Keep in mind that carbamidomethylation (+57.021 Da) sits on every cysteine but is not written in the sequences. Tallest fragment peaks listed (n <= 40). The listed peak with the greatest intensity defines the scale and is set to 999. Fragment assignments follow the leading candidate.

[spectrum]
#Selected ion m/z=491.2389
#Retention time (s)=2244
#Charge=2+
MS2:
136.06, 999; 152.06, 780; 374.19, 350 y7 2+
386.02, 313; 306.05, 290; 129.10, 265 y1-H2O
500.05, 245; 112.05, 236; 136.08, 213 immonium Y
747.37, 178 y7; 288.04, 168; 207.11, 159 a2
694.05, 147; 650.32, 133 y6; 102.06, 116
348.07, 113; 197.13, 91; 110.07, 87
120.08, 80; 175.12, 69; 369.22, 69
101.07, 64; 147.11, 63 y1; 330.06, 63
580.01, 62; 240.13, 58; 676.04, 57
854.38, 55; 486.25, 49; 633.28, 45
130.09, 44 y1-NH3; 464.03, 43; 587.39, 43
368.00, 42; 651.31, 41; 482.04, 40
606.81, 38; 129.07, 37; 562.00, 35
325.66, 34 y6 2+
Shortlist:
#1 AYPPTSMSK, probability 0.90
Modifications: none | Elemental formula: C43H68N10O14S | Theoretical neutral mass: 980.4637 Da | Error: -0.5 ppm | Bonds covered: 3 of 8 | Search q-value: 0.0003 | Protein's organism: Mus musculus

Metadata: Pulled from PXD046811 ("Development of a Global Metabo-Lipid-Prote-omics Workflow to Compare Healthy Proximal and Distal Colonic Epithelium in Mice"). Organism: Mus musculus. Conditions of this sample: genotype: wild type; health: healthy. For digestion, trypsin was used. The peptide ions were fragmented by HCD; the mass spectrometer was Q Exactive HF-X.